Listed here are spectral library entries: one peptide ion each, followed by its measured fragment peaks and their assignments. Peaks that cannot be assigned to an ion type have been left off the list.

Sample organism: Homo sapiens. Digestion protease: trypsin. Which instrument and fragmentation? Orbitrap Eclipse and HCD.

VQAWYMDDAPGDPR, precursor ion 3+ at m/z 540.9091
136.08 8 imm(Y)
175.12 5 y1
228.13 9 b2
231.06 4 int DD
258.12 4 int AW
270.11 17 int PGD
271.14 14 y5++
272.17 100 y2
299.17 12 b3
362.10 4 int MDD
421.19 5 int AWY
444.22 4 y4
457.26 4 a4
485.25 4 b4
525.16 5 int YMDD
612.31 6 y6
620.31 3 a5
648.31 11 b5
727.33 4 y7
842.35 4 y8
Conf.: confident, 99%

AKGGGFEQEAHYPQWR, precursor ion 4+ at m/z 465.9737
110.07 17 imm(H)
120.08 37 b3-H2O++
136.08 28 imm(Y)
175.12 17 y1
200.14 14 b2
361.20 9 y2
443.72 16 y6++
479.24 15 y7++
518.27 26 b6
534.76 8 y8-H2O++
543.76 9 y8++
586.31 100 y4
598.78 18 y9-H2O++
599.28 26 y9-NH3++
663.30 11 y10-H2O++
749.38 51 y5
Conf.: confident, 99%

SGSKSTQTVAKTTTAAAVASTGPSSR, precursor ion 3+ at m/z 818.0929
200.14 8 int AK
446.23 11 y4
503.26 25 y5
588.82 8 b12++
604.30 18 y6
630.33 8 b13-H2O++
676.32 10 b7
691.34 53 y7
725.38 9 b15++
760.90 14 b16++
761.40 14 b16++ M+1
762.37 100 y8
787.41 10 b17-H2O++
796.42 14 b17++
796.92 18 b17++ M+1
845.95 12 b18++
846.45 15 b18++ M+1
858.43 12 b9-H2O
861.44 60 y9
876.44 28 b9
881.47 8 b19++
929.46 9 b10-H2O
932.48 62 y10
947.48 32 b10
1003.52 66 y11
1047.04 8 y22++
1047.54 17 y22++ M+1
1074.55 35 y12
1175.60 25 y13
1276.65 18 y14
1377.69 21 y15
Conf.: confident, 99%

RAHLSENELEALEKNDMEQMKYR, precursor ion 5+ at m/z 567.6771
244.09 14 int EN
274.16 16 b5-H2O++
283.16 39 b5++
338.18 15 y2
338.68 13 b6-H2O++
347.68 16 b6++
365.20 100 b3
404.71 23 b7++
466.28 28 y3
469.23 91 b8++
478.29 21 b4
493.23 17 y7++
525.77 24 b9++
552.60 21 y13+++
564.27 45 precursor-NH3^5
564.48 55 precursor-NH3^5 M+1
564.68 35 precursor-NH3^5 M+2
564.88 29 precursor-NH3^5 M+3
590.29 52 b10++
597.32 28 y4
607.77 28 y9++
617.30 13 b16+++
625.81 23 b11++
633.31 18 y15+++
671.82 31 y10++
725.38 23 y5
736.34 40 y11++
792.88 21 y12++
828.40 41 y13++
854.42 13 y6
892.92 34 y14++
937.45 19 b8
949.47 23 y15++
1214.53 16 y9
Conf.: confident, 99%